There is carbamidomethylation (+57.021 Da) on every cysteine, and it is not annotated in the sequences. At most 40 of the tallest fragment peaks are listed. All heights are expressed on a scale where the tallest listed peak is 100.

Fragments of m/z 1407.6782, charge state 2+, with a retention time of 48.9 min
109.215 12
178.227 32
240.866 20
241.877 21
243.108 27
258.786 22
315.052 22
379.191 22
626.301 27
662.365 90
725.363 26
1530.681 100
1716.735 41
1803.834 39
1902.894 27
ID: NGAWTLVGIVSWGSSTCSTSTPGVYAR, probability 0.60
Annotation:
243.108  b(3)
626.301  b(6)-NH3
662.365  y(6)
725.363  b(7)-NH3
1530.681  y(15)
1716.735  y(16)
1902.894  y(18)

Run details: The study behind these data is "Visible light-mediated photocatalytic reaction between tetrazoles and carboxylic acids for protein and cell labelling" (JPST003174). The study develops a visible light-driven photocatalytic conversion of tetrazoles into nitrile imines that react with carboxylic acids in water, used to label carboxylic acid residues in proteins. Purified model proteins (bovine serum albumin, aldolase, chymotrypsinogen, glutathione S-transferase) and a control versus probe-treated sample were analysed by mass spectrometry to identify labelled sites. Digestion enzyme: trypsin. MS2 fragmentation method: HCD.